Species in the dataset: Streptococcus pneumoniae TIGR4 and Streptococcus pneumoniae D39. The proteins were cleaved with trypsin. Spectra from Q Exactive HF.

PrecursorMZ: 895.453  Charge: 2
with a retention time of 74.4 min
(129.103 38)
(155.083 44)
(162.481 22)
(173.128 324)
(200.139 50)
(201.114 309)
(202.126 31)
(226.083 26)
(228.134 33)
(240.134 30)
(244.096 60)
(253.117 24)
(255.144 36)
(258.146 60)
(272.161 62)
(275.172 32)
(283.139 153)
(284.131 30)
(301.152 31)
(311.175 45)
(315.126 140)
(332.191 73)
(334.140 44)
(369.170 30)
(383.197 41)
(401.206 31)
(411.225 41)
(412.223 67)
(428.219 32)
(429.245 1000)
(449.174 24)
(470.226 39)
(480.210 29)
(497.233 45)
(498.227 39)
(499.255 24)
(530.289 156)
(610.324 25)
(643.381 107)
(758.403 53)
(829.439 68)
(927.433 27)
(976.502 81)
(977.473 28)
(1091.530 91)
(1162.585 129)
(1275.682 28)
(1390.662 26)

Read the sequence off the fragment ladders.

Precursor m/z 895.453, charge 2+, neutral mass 1788.891 Da.

Reading the y ions from the C-terminus, with water plus a proton (19.018) as the start:
y2 275.172: +256.154 = perhaps K + Q (order unknown)
y3 332.191: +57.019 = G
y4 429.245: +97.054 = P
y5 530.289: +101.044 = T
y6 643.381: +113.092 = L/I
y7 758.403: +115.022 = D
y8 829.439: +71.036 = A
y9 976.502: +147.063 = F
y10 1091.530: +115.028 = D
y11 1162.585: +71.055 = A
y12 1275.682: +113.097 = L/I
MH+ exceeds the last y ion by 514.22, corresponding to an unassigned stretch

b series, N-terminal end first, starting from the mass of a proton (1.007):
b 272.161: +271.154 = an unassigned stretch
b 401.206: +129.045 = E

Across the two ladders, b 401.206 to the complement of y 1275.682: 114.02 = N

What the steps support is <271.154>ENLADFADLTPG<256.154>; they leave the rest open. Read L as L or I.

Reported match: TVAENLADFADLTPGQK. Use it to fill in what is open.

271.154: TVA, 271.153 by calculation
256.154: QK, 256.154 by calculation
Calculated mass 1788.889 Da; observed 1788.891 Da.

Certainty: 99%
Matched peaks: 429.245: y4, 173.128: a2, 530.289: y5, 283.139: int PGQ, 1162.585: y11, 643.381: y6, 1091.530: y10, 976.502: y9, 332.191: y3, 829.439: y8, 412.223: y4-NH3, 272.161: b3, 258.146: y2-NH3, 758.403: y7, 200.139: int NL-CO, 497.233: b5-H2O, 334.140: int ADF, 155.083: int PG, 383.197: b4-H2O, 498.227: b5-NH3, 129.103: y1-H2O, 228.134: int NL, 275.172: y2, 401.206: b4, 1275.682: y12, 610.324: b6-H2O